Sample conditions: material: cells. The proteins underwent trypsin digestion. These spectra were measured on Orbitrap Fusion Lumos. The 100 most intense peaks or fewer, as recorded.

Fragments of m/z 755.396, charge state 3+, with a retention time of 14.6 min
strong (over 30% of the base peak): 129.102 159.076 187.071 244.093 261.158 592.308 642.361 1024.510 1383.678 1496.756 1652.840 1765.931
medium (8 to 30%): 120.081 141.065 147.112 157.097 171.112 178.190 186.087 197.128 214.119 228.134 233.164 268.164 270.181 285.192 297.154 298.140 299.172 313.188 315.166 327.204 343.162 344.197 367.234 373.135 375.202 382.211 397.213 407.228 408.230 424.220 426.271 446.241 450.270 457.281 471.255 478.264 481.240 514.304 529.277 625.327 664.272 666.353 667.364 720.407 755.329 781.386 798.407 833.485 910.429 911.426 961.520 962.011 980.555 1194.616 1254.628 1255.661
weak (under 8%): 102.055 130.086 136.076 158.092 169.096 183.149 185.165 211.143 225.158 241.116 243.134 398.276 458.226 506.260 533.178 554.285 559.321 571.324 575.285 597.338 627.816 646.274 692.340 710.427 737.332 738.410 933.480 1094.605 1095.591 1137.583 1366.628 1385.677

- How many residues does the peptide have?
  21 amino acid residues.

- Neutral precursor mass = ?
  Using (m/z − 1.00728) × 3, the mass is 2263.166 Da.

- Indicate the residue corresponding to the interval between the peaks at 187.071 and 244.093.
  The separation is 57.022, consistent with glycine (G) at residue mass 57.021.

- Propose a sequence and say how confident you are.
  GEGVGVIGVIEC(cam)NFLKPAYNK
Estimated confidence: 0.99

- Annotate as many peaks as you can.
  y(1): 147.11
y(2): 261.16
y(3): 424.22
y(5): 592.31
y(6): 720.41
y(7): 833.49
y(8): 980.56
y(9): 1094.61
y(10): 1254.63
y(10) 2+: 627.82
y(11): 1383.68
y(11) 2+: 692.34
y(12): 1496.76
y(13) 2+: 798.41
y(14): 1652.84
y(15): 1765.93
y(17) 2+: 961.52
b(2): 187.07
b(3): 244.09
b(4): 343.16
y(1)-H2O: 129.10
y(1)-NH3: 130.09
y(5)-NH3: 575.29
y(11)-NH3: 1366.63
b(6)-H2O: 481.24
a(2): 159.08
a(4): 315.17
int(GVG): 214.12
int(GVI): 270.18
int(GVGV): 313.19
int(GVIG): 327.20
int(NFL): 375.20
E immonium: 102.06
F immonium: 120.08
Y immonium: 136.08

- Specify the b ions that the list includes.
  b2, b3 and b4.

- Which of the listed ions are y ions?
  y1, y2, y3, y5, y6, y7, y8, y9, y10, y11, y12, y13, y14, y15 and y17.

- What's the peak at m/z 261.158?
  m/z 261.158 is identified as y(2), representing the last 2 residues (NK), charge 1+.